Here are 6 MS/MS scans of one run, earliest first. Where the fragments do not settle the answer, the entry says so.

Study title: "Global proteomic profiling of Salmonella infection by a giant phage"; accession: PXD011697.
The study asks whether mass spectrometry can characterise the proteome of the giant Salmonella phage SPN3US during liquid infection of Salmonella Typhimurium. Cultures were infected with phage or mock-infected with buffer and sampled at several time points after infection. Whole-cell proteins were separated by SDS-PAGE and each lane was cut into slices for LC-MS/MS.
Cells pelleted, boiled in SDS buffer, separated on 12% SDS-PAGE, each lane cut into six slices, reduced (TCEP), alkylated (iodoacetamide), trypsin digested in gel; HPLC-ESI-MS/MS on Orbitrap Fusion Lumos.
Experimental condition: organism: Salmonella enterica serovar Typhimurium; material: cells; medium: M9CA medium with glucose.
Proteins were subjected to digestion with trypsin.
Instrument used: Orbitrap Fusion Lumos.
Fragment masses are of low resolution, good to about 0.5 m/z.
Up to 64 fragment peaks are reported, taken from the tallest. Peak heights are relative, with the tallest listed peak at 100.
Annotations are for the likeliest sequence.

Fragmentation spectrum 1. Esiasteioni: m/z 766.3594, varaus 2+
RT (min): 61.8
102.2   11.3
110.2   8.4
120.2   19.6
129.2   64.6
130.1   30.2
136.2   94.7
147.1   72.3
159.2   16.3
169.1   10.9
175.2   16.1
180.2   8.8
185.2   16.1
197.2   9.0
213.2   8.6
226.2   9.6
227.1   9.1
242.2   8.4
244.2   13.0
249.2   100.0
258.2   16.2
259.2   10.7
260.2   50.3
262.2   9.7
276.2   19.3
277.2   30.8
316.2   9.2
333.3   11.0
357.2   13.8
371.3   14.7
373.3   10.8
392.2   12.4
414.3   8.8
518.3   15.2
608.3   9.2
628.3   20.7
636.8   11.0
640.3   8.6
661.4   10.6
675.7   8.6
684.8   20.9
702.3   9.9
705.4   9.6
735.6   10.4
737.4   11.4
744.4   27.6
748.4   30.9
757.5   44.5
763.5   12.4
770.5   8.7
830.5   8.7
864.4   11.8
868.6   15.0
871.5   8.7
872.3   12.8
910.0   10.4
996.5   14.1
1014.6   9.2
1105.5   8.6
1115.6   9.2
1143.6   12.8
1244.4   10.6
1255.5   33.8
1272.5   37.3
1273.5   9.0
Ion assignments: 129.2 -> y1-H2O | 147.1 -> y1 | 242.2 -> y2-H2O | 249.2 -> a2 | 260.2 -> y2 | 277.2 -> b2 | 316.2 -> b3-H2O | 373.3 -> b4-H2O | 518.3 -> y4 | 628.3 -> y11^2 | 684.8 -> y12^2 | 744.4 -> b7-H2O | 757.5 -> p-H2O^2 | 996.5 -> b9-H2O | 1014.6 -> b9 | 1143.6 -> b10 | 1255.5 -> y11 | 1272.5 -> b11 | 1273.5 -> b11 iso1
Assignment: YLGGEELTEEEIK + a sodium ion in place of a proton (+21.982 Da) (site open), highly likely, 90%

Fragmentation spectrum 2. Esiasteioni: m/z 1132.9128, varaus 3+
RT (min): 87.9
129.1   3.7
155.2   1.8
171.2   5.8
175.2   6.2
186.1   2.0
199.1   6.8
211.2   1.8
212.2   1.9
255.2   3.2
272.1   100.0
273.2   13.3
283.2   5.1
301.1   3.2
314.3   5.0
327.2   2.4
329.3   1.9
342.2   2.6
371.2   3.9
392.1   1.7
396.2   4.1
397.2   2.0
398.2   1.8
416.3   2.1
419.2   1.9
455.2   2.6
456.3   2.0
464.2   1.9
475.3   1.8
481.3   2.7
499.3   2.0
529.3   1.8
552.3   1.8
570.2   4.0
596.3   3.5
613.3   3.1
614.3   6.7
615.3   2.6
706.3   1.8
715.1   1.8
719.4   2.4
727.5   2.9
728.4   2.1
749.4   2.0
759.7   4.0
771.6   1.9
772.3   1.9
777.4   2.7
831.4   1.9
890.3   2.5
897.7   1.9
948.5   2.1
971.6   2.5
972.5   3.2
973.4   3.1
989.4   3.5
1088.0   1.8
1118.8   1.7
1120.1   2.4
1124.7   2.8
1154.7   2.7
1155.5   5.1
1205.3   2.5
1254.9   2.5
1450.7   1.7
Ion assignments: 171.2 -> a2 | 175.2 -> y1 | 199.1 -> b2 | 255.2 -> y2-NH3 | 272.1 -> y2 | 314.3 -> b3 | 371.2 -> b4 | 481.3 -> b5-H2O | 613.3 -> y5 | 614.3 -> b6 | 615.3 -> b6 iso1 | 727.5 -> y6 | 749.4 -> a7 | 777.4 -> b7 | 890.3 -> b8 | 972.5 -> b9-NH3 | 989.4 -> b9 | 1154.7 -> y11
Assignment: [+26.0157]-TADGKDYLVVATTRPETLLGDTGVAVNPEDPR, about even, 45%; else [+26.0157]-TADGKDYLVVATTRPETILGDTGVAVNPEDPR, about even, 45%
Mass alone cannot separate the I and L versions.

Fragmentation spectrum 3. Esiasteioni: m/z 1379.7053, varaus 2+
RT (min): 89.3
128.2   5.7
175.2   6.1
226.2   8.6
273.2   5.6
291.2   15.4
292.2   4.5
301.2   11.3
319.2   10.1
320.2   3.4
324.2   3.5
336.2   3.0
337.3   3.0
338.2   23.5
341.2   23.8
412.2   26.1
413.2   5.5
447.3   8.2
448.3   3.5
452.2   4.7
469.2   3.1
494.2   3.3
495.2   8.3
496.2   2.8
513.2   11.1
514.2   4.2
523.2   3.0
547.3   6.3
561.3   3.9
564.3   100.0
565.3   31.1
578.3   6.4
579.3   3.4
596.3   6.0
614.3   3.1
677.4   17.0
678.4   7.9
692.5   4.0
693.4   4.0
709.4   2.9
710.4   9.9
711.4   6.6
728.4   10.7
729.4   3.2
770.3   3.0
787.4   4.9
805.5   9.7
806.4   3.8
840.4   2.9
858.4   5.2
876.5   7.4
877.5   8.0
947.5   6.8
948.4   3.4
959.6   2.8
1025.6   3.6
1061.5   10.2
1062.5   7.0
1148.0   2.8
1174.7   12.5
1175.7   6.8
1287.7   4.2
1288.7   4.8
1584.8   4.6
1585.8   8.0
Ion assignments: 128.2 -> a1 | 175.2 -> y1 | 291.2 -> a2 | 301.2 -> b2-H2O | 319.2 -> b2 | 338.2 -> y2 | 447.3 -> b3 | 547.3 -> y4-NH3 | 564.3 -> y4 | 565.3 -> y4 iso1 | 677.4 -> y5 | 678.4 -> y5 iso1 | 770.3 -> b6-NH3 | 805.5 -> y6 | 806.4 -> y6 iso1 | 840.4 -> b7-H2O | 858.4 -> b7 | 876.5 -> y7 | 947.5 -> y8 | 948.4 -> y8 iso1 | 959.6 -> b8 | 1061.5 -> y9 | 1062.5 -> y9 iso1 | 1174.7 -> y10 or b10 | 1287.7 -> y11 | 1584.8 -> b14
Assignment: [+42.0106]-LYQPQDATTNPSLILNAAQIPEYR, highly likely, 85%
Mods: acetylation on the N-terminus | Formula: C123H192N32O40

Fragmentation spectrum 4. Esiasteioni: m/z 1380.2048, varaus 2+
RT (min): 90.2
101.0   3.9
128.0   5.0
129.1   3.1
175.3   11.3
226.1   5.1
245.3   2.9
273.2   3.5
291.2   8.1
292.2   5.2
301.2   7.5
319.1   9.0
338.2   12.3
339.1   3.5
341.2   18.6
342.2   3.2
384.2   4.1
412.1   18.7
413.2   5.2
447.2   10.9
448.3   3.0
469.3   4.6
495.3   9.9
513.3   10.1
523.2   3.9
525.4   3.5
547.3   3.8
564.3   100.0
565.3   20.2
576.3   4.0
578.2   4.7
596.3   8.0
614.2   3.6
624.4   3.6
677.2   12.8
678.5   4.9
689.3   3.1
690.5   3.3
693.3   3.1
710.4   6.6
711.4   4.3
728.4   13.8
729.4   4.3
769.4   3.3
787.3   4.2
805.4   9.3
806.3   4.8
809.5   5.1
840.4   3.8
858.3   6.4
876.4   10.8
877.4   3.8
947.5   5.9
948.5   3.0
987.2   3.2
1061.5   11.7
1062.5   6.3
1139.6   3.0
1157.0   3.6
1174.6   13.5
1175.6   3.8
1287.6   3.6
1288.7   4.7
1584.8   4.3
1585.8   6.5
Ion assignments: 175.3 -> y1 | 338.2 -> y2 | 547.3 -> y4-NH3 | 564.3 -> y4 | 565.3 -> y4 iso1 | 677.2 -> y5 | 787.3 -> y6-H2O | 805.4 -> y6 | 806.3 -> y6 iso1 | 876.4 -> y7 | 877.4 -> y7 iso1 | 947.5 -> y8 | 948.5 -> y8 iso1 | 1061.5 -> b9 or y9 | 1174.6 -> y10 | 1287.6 -> y11 | 1584.8 -> y14 | 1585.8 -> b14
Assignment: [+43.0058]-LYQPQDATTNPSLILNAAQIPEYR, more likely than not, 80%

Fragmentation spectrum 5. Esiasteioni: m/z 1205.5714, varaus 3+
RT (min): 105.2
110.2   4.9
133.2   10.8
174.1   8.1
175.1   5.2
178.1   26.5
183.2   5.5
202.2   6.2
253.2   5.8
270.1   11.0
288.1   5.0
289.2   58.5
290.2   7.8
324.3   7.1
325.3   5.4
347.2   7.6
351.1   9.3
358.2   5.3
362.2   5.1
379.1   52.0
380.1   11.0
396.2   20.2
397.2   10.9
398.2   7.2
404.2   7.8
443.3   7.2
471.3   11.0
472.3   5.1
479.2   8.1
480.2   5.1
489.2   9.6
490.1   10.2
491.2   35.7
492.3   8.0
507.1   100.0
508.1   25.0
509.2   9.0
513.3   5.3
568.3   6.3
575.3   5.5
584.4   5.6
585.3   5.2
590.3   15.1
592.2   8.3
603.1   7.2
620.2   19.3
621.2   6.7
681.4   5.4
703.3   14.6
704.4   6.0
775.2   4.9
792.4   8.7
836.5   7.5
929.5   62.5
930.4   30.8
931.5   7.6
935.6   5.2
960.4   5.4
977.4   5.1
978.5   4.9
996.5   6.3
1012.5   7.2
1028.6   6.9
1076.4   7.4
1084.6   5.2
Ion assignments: 110.2 -> imm H | 133.2 -> a1 | 289.2 -> y3 | 351.1 -> a2 | 379.1 -> b2 | 380.1 -> b2 iso1 | 404.2 -> y4 | 479.2 -> a3 | 489.2 -> b3-H2O | 490.1 -> b3-NH3 | 491.2 -> y5 | 492.3 -> y5 iso1 | 507.1 -> b3 | 508.1 -> b3 iso1 | 590.3 -> y6 | 592.2 -> a4 | 620.2 -> b4 | 621.2 -> b4 iso1 | 703.3 -> y7 | 704.4 -> y7 iso1 | 775.2 -> b6-NH3 | 792.4 -> b6 | 929.5 -> y9 | 930.4 -> y9 iso1 | 960.4 -> b8-NH3 | 977.4 -> b8 | 1076.4 -> y10 | 1084.6 -> y22^2
Assignment: C[+57.0215]W[+31.9898]QLGDANPILFIHDVGAGGLSNAM[+15.9949]PELVSDGGR, about even, 40%

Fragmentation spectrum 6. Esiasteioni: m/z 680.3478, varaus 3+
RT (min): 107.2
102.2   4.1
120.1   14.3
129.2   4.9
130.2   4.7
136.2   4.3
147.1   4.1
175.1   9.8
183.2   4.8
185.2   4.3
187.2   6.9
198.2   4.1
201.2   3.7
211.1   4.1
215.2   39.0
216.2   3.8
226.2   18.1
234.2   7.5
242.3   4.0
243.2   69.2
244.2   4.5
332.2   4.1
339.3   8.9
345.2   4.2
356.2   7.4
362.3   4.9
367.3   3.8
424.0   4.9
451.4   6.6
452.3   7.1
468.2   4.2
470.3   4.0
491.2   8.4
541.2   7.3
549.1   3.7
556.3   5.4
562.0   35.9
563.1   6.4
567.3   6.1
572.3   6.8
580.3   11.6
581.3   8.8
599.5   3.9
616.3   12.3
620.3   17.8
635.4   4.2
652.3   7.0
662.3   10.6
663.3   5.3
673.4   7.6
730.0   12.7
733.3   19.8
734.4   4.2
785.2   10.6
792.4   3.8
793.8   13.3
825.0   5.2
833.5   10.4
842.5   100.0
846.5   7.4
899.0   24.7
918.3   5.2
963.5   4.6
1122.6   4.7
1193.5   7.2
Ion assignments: 120.1 -> imm F | 147.1 -> y1 | 215.2 -> a2 | 226.2 -> b2-NH3 | 234.2 -> y2 | 243.2 -> b2 | 345.2 -> y3-NH3 | 356.2 -> b3 | 362.3 -> y3 | 367.3 -> y6^2 | 491.2 -> y4 | 562.0 -> b10^2 | 620.3 -> y5 | 673.4 -> y12^2 | 730.0 -> y13^2 | 733.3 -> y6 | 734.4 -> y6 iso1 | 785.2 -> y14-H2O^2 | 793.8 -> y14^2 | 833.5 -> y15-H2O^2 | 842.5 -> y15^2 | 846.5 -> y7 | 899.0 -> y16^2 | 918.3 -> b8 | 963.5 -> y17^2 | 1122.6 -> b10 | 1193.5 -> b11
Assignment: LELPQLSDFGALLEEQSK plus a sodium ion in place of a proton (+21.982 Da), site not determined, highly likely, 90%